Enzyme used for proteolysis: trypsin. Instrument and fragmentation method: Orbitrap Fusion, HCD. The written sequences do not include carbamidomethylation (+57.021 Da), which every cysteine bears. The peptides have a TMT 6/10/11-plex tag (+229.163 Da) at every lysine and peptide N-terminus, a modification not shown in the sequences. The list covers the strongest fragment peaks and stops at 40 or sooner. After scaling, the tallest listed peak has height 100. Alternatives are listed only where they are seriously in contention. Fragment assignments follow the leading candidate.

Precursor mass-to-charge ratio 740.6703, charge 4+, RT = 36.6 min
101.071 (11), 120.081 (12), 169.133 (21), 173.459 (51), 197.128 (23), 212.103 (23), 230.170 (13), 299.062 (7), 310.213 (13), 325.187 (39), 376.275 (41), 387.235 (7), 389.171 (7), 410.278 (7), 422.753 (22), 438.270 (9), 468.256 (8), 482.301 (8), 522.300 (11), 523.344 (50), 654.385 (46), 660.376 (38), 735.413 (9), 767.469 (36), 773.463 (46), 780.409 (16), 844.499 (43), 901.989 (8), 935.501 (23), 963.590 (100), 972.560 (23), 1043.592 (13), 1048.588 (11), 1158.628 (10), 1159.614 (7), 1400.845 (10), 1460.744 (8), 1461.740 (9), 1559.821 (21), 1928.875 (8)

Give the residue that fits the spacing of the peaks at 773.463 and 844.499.
Between the peaks lies a gap of 71.036, matching alanine (A), for which the residue mass is 71.037.

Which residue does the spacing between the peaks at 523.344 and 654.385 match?
The two peaks differ by 131.041; this matches methionine (M), residue mass 131.040.

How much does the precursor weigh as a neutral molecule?
Neutral mass = 4 × (m/z − 1.00728) = 2958.652 Da.

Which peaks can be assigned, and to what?
| m/z | ion |
|---|---|
| 376.28 | y1 +K |
| 523.34 | y2 +F |
| 654.39 | y3 +M |
| 767.47 | y4 +L |
| 963.59 | y6 +PV |
| 482.30 | y6^2+ |
| 1400.85 | y10 |
| 660.38 | b4 |
| 773.46 | b5 +L |
| 844.50 | b6 +A |
| 972.56 | b7 +Q |
| 1043.59 | b8 +A |
| 1158.63 | b9 +D |
| 1460.74 | b12 +SSQ |
| 1559.82 | b13 +V |
| 169.13 | internal VP-CO |
| 197.13 | internal VP |
| 212.10 | internal PN |
| 310.21 | internal IPV |
| 325.19 | internal QVP |
| 438.27 | internal PNLI |
| 101.07 | imm Q |
| 120.08 | imm F |
| 230.17 | intact tag |
| 1461.74 | b12 isotope |

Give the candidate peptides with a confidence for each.
1. VTTELAQADSSQVPNLIPVLMFK - 0.99

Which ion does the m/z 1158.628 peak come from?
Identity of m/z 1158.628: b9 - the first 9 residues (VTTELAQAD), charge 1+.